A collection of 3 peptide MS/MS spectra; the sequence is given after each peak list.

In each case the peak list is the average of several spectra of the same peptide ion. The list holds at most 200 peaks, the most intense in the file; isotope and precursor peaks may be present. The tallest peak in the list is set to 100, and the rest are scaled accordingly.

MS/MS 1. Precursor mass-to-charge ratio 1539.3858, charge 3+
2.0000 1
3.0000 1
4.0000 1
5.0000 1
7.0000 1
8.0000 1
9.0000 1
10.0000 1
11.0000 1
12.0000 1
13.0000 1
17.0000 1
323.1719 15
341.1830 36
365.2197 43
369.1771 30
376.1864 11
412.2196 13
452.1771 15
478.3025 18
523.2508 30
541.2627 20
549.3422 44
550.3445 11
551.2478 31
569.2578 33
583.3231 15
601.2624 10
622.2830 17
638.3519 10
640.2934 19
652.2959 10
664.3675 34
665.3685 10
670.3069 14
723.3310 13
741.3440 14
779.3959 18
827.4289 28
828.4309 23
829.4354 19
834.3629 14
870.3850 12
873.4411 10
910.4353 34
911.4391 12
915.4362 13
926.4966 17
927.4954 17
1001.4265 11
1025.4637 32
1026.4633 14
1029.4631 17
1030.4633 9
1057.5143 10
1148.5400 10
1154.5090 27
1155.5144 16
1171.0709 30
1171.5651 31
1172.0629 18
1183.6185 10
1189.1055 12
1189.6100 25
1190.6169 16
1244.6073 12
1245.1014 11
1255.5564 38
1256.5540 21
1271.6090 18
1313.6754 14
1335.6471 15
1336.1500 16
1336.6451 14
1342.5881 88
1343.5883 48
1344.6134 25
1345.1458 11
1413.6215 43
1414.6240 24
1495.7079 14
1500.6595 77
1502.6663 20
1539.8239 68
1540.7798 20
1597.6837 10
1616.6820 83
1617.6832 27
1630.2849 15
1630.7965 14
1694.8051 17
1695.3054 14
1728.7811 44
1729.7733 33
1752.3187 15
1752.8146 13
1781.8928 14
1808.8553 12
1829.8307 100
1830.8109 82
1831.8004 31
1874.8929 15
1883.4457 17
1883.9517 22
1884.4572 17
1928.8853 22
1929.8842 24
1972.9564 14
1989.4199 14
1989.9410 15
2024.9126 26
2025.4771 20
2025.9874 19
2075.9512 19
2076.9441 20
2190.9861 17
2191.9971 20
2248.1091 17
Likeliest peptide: EAPDGVATEMLDEGLVREDLTALDFVTIDSASTEDMDDALFAK
Match confidence: 0.99
Interpreted peaks: 365.22 (y3), 369.18 (PDGV internal), 376.19 (LDF internal), 452.18 (b5-18), 478.30 (y4), 541.26 (a6), 549.34 (y5), 550.34 (y5 isotope), 551.25 (b6-18), 569.26 (b6), 622.28 (b7-18), 640.29 (b7), 664.37 (y6), 665.37 (y6 isotope), 723.33 (b8-18), 741.34 (b8), 779.40 (y7), 870.39 (b9), 910.44 (y8), 911.44 (y8 isotope), 1001.43 (b10), 1025.46 (y9), 1026.46 (y9 isotope), 1148.54 (b22-17^2+), 1154.51 (y10), 1155.51 (y10 isotope), 1255.56 (y11), 1256.55 (y11 isotope), 1335.65 (b25-18^2+), 1336.15 (b25-18^2+ isotope), 1336.65 (b25-18^2+ 2nd isotope), 1342.59 (y12), 1343.59 (y12 isotope), 1344.61 (y12 2nd isotope), 1413.62 (y13), 1414.62 (y13 isotope), 1500.66 (y14), 1597.68 (y15-18), 1728.78 (y16), 1729.77 (y16 isotope), 1829.83 (y17), 1830.81 (y17 isotope), 1831.80 (y17 2nd isotope), 1928.89 (y18), 1929.88 (y18 isotope), 2075.95 (y19), 2076.94 (y19 isotope), 2190.99 (y20), 2192.00 (y20 isotope)

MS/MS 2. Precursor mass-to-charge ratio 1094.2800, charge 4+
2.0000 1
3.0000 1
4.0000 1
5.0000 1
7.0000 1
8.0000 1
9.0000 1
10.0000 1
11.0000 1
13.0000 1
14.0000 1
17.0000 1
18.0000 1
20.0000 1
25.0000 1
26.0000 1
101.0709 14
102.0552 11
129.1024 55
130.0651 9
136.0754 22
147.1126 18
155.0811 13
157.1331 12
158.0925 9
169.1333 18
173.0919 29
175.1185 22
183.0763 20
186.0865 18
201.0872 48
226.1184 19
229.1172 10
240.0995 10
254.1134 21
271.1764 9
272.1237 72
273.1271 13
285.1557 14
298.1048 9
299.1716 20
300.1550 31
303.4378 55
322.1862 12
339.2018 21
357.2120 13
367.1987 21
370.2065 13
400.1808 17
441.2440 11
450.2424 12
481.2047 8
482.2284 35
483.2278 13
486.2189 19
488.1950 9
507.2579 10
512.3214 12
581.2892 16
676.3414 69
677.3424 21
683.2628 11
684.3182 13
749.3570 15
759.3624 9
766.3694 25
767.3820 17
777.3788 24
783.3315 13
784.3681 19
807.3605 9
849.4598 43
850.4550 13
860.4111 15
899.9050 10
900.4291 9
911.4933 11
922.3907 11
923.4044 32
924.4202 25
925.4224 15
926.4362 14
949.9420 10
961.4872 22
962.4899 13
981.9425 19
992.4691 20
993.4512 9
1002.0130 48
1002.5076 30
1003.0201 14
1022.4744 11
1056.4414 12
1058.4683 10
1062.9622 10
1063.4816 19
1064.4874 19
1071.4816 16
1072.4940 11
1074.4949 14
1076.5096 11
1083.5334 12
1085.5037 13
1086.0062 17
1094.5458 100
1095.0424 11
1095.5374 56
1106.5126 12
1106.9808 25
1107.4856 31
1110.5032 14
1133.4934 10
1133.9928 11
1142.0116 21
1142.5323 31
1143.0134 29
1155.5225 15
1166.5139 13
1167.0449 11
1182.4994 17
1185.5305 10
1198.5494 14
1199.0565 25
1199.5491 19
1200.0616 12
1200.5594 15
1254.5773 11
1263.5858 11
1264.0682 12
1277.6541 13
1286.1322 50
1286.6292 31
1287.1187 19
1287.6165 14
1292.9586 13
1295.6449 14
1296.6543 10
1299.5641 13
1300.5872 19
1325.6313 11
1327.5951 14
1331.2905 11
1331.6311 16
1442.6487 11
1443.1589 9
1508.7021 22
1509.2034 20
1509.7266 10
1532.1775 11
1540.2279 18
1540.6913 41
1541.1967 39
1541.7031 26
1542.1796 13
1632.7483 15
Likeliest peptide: EAAIDVNALAAKQPVTEQEIASYYEQNKNNFM[Oxidation]TPEQFR
Match confidence: 0.90
Interpreted peaks: 101.07 (imm Q), 102.06 (a1), 136.08 (imm Y), 158.09 (y1-17), 173.09 (a2), 175.12 (y1), 183.08 (b2-18), 201.09 (b2), 254.11 (b3-18), 271.18 (AAK internal), 272.12 (b3), 273.13 (b3 isotope), 285.16 (VNA internal), 299.17 (NAL internal), 300.16 (AID internal), 322.19 (y2), 367.20 (b4-18), 370.21 (NALA internal), 400.18 (DVNA internal), 450.24 (y3), 482.23 (b5-18), 483.23 (b5-18 isotope), 488.20 (TEQE internal), 581.29 (b6-18), 676.34 (y5), 677.34 (y5 isotope), 684.32 (PVTEQE internal), 759.36 (y6-18), 766.37 (b8-18), 767.38 (b8-18 isotope), 777.38 (y6), 784.37 (b8), 860.41 (y7-64), 899.91 (y14^2+), 924.42 (y7), 925.42 (y7 isotope), 926.44 (y7 2nd isotope), 1062.96 (y16^2+), 1063.48 (y16^2+ isotope), 1071.48 (y8), 1072.49 (y8 isotope), 1074.49 (y17-64^2+), 1106.51 (y17^2+), 1133.49 (y18-17^2+), 1133.99 (y18-17^2+ isotope), 1142.01 (y18^2+), 1142.53 (y18^2+ isotope), 1185.53 (y9), 1198.55 (y19^2+), 1199.06 (y19^2+ isotope), 1199.55 (y19^2+ 2nd isotope), 1200.06 (y19^2+ 3rd isotope), 1254.58 (y20-17^2+), 1277.65 (b13-18), 1299.56 (y10), 1300.59 (y10 isotope), 1540.23 (y25^2+)

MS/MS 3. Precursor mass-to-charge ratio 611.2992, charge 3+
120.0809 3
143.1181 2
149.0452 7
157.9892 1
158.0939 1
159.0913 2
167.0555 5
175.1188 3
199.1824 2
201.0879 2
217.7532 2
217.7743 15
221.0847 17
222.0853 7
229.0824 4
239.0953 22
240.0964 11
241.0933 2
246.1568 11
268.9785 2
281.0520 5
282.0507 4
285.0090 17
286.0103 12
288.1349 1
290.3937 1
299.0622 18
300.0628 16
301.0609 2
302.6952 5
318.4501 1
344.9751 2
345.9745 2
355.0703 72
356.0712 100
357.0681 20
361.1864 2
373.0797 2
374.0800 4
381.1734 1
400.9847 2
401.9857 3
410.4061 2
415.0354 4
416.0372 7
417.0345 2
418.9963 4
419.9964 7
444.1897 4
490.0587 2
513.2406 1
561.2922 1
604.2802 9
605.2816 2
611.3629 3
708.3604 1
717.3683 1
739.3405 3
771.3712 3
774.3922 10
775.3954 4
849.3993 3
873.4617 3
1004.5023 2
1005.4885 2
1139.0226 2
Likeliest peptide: EAPTMNIAMVGLGWDAR
Match confidence: 0.90
Interpreted peaks: 158.09 (y1-17), 159.09 (imm W), 175.12 (y1), 201.09 (b2), 246.16 (y2), 361.19 (y3), 604.28 (y5), 605.28 (y5 isotope), 717.37 (y6), 739.34 (b7-18), 774.39 (y7), 775.40 (y7 isotope), 873.46 (y8), 1004.50 (y9)

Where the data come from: Species of origin: Escherichia coli. Fragmentation by HCD.